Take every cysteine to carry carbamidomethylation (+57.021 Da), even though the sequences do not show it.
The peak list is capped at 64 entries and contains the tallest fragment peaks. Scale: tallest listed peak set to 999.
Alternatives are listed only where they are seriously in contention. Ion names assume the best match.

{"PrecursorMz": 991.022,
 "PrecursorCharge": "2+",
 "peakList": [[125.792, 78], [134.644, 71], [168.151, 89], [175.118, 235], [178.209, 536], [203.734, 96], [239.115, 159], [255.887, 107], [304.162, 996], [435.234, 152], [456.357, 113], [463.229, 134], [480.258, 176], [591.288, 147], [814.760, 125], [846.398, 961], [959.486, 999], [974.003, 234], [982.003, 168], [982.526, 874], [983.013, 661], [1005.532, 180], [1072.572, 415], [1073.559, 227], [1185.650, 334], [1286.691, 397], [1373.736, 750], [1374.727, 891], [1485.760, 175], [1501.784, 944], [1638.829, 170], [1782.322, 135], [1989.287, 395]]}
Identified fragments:
| m/z | ion |
|---|---|
| 175.118 | y(1) |
| 239.115 | TH internal |
| 304.162 | y(2) |
| 463.229 | b(4)-NH3 |
| 480.258 | b(4) |
| 591.288 | b(5)-NH3 |
| 846.398 | y(8) |
| 959.486 | y(9) |
| 982.003 | prec-H2O²⁺ |
| 982.526 | prec-NH3²⁺ |
| 1005.532 | b(9)-NH3 |
| 1072.572 | y(10) |
| 1185.650 | y(11) |
| 1286.691 | y(12) |
| 1373.736 | y(13) |
| 1501.784 | y(14) |
| 1638.829 | y(15) |
Candidate: QLTHQSTLLLGELAGDER (0.99)
PTMs: none; Molecular formula: C84H141N25O30; Calculated monoisotopic mass: 1980.0276 Da; Share of listed intensity explained: 66%; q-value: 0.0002; Protein match: Shootin-1-like (LOC113494772, A0A7E5VL72)

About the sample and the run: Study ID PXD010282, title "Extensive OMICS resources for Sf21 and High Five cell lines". The study's record names Spodoptera frugiperda and Trichoplusia ni. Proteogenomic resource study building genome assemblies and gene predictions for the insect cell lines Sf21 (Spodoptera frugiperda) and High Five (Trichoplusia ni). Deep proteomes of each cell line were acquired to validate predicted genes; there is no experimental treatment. Recorded for this sample: strain: High Five; material: cells; extract: tryptic peptides, high pH reversed-phase prefractionated; method: MaxQuant Andromeda peak list, HCD FTMS. Proteins were proteolysed with trypsin. Multiply charged fragments may be listed at their singly charged m/z, since the data were charge-deconvoluted.